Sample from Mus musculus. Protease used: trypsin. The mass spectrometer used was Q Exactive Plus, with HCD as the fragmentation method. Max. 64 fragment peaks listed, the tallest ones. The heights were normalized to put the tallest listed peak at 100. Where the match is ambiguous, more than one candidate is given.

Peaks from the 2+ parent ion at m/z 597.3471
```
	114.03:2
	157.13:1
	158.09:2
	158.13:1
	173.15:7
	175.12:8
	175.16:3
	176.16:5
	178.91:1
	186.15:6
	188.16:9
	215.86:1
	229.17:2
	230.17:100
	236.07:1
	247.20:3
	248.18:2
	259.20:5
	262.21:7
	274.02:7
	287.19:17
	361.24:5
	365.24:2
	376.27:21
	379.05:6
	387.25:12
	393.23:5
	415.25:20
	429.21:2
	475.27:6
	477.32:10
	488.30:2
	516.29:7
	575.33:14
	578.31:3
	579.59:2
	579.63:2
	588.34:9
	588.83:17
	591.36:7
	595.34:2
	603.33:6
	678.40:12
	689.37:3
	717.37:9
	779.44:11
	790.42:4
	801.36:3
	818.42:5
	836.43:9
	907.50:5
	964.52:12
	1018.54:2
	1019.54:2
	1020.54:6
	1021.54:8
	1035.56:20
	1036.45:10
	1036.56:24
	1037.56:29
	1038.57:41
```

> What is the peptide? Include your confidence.
(+229.16)-GQTSNTK(+229.16)
How sure: confident, 99%
Alternatives: none in contention

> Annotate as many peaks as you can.
whole tag 230.17 | a1 259.20 | b1 287.19 | y1 376.27 | a2 387.25 | b2 415.25 | y2 477.32 | a3 488.30 | b3 516.29 | a4 575.33 | prec-H2O²⁺ 588.34 | prec-NH3²⁺ 588.83 | y3 591.36 | b4 603.33 | y4 678.40 | a5 689.37 | b5 717.37 | y5 779.44 | a6 790.42 | b6 818.42 | y6 907.50